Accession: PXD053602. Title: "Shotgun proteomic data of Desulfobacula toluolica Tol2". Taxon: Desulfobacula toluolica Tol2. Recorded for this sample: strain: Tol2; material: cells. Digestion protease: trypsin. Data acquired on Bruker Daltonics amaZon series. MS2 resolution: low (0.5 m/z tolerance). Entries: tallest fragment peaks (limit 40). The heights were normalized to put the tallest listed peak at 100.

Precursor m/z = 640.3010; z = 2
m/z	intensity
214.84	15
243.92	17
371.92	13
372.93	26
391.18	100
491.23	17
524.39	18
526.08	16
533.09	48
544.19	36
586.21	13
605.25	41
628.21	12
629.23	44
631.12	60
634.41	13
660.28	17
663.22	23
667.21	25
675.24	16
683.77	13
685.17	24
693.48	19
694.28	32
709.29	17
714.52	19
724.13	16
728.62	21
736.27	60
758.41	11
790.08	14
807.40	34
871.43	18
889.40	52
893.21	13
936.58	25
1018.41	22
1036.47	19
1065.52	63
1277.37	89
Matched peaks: 391.18 = y(3) +FPK, 605.25 = y(5) +DV, 736.27 = y(6) +M, 807.40 = y(7) +A, 936.58 = y(8) +E, 1065.52 = y(9) +E, 533.09 = y(9) 2+, 544.19 = b(5), 675.24 = b(6) +M, 889.40 = b(8) +DV, 1036.47 = b(9) +F, 524.39 = y(9)-H2O 2+, 871.43 = b(8)-H2O, 1018.41 = b(9)-H2O, 631.12 = precursor-H2O 2+
Proposed peptide: TLEEAMDVFPK (prob. 99%)
Formula: C57H90N12O19S | Mass error: -22.8 ppm | Share of listed intensity explained: 53% | Precursor neutral mass: 1278.587 Da